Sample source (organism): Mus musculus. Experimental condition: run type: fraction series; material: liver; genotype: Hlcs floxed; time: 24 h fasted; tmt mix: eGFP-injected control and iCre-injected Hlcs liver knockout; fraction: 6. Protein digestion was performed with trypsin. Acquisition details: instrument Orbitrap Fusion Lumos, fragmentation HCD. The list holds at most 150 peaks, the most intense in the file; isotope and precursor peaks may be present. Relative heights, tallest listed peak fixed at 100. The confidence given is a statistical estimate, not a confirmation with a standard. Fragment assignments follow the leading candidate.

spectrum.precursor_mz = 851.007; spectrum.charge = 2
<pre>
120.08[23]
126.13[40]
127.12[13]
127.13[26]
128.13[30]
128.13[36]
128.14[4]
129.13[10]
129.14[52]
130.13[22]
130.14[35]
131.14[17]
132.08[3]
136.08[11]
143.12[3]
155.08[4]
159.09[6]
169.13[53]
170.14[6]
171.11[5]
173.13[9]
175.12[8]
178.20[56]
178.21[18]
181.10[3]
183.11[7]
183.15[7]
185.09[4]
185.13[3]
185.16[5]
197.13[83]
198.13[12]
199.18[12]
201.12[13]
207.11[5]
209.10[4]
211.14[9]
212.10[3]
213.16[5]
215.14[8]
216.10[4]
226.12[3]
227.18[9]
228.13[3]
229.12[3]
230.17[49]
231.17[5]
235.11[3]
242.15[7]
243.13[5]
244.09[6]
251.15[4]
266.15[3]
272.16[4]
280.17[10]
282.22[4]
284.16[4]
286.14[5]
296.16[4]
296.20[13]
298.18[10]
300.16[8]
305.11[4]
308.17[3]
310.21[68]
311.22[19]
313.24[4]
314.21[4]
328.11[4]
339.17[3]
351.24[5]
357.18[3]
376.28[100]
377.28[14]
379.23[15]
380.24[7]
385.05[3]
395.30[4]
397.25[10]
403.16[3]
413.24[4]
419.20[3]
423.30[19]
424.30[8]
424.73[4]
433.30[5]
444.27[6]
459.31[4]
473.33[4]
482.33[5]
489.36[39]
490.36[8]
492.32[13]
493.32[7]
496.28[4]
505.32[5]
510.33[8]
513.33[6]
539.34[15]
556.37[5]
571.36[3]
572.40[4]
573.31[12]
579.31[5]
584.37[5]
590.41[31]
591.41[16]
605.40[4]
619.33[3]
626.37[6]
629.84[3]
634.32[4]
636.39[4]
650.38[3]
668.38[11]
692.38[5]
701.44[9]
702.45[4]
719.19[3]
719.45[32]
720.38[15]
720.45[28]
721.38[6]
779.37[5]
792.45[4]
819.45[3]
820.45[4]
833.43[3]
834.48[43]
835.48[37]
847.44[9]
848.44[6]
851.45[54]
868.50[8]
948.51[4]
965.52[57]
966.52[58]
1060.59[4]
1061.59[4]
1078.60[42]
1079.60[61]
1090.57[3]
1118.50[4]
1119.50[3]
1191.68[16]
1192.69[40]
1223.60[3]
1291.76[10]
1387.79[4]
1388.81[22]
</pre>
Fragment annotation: 376.28 y(1) | 489.36 y(2) | 590.41 y(3) | 719.45 y(4) | 834.48 y(5) | 965.52 y(6) | 1078.60 y(7) | 1191.68 y(8) | 201.12 b(2) | 314.21 b(3) | 510.33 b(5) | 572.40 y(3)-H2O | 701.44 y(4)-H2O | 1060.59 y(7)-H2O | 183.11 b(2)-H2O | 296.20 b(3)-H2O | 492.32 b(5)-H2O | 605.40 b(6)-H2O | 173.13 a(2) | 482.33 a(5) | 280.17 SLP-H2O internal | 298.18 SLP internal | 310.21 LPV internal | 397.25 SLPV internal | 423.30 LPVI internal | 230.17 tag ion | 126.13 reporter ion | 127.12 reporter ion | 127.13 reporter ion | 128.13 reporter ion | 128.13 reporter ion | 128.14 reporter ion | 129.13 reporter ion | 129.14 reporter ion | 130.13 reporter ion | 130.14 reporter ion | 131.14 reporter ion | 231.17 tag ion 13C | 311.22 LPV internal 13C | 377.28 y(1) 13C | 424.30 LPVI internal 13C | 490.36 y(2) 13C | 493.32 b(5)-H2O 13C | 591.41 y(3) 13C | 702.45 y(4)-H2O 13C | 720.45 y(4) 13C | 835.48 y(5) 13C | 966.52 y(6) 13C | 1061.59 y(7)-H2O 13C
Top candidate: ISLPVILMDETLK(tmt)
Probability: 99%
PTMs: a TMT 6/10/11-plex tag on K13; Chemical formula: C75[13C]4H138N15[15N]O22S; Monoisotopic mass: 1699.9997 Da; Protein's organism: Mus musculus; Observed mass: 1699.999 Da; Order not shown by the fragments: I1-S2, P4-V5